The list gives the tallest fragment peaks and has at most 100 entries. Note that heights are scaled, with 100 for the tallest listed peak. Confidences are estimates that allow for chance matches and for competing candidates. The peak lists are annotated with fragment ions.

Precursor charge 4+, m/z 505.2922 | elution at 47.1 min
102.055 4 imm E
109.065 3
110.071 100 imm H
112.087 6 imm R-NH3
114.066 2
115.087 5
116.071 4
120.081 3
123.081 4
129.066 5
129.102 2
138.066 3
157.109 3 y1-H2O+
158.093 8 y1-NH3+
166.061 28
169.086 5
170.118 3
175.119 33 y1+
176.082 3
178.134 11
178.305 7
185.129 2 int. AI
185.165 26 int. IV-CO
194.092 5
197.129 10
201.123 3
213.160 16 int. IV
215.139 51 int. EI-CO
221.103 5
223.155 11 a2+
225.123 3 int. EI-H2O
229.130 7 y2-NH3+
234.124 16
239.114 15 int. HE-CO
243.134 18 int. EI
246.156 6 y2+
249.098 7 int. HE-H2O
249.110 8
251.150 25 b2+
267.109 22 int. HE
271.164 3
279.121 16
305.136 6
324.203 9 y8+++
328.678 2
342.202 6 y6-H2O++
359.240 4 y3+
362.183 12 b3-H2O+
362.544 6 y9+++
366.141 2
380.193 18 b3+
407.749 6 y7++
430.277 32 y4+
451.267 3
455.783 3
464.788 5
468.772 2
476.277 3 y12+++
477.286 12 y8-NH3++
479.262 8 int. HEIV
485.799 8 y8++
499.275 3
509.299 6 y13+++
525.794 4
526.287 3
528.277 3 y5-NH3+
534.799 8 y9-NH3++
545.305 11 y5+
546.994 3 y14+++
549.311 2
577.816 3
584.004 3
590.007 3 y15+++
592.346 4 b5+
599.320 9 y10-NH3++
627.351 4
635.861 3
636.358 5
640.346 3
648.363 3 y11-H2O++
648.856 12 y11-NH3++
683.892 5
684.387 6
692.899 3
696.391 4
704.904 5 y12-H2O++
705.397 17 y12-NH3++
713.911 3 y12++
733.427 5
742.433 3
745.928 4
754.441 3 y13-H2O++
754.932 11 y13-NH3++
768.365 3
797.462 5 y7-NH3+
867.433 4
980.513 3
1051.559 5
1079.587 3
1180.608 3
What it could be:
1) IHEIVLVEDRIRDAIAR | almost certain
PTMs: none; Molecular formula: C88H152N28O26; Theoretical neutral mass: 2017.1433 Da; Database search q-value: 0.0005; Organism: Scylla paramamosain; Measured neutral mass: 2017.140 Da; Order not shown by the fragments: I1-H2, L6-E8, I11-R12

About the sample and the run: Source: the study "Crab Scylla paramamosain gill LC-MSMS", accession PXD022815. The biological material was derived from Scylla paramamosain. Digested with trypsin. The measurements used Orbitrap Fusion Lumos as the mass spectrometer and HCD for fragmentation.